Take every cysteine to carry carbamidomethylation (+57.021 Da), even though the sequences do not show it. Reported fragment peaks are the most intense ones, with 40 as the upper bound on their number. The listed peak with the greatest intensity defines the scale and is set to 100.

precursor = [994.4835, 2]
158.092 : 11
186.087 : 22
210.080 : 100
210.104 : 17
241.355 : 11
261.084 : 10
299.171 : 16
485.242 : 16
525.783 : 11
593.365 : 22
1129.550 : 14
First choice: none found
Neutral mass: 1986.952 Da

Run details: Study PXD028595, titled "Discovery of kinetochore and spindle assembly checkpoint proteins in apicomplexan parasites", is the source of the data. The specimen is from Plasmodium berghei anka. The sample: strain: ANKA; extract: immunoprecipitation (on-bead digest). Tandem mass spectra were obtained on Q Exactive HF.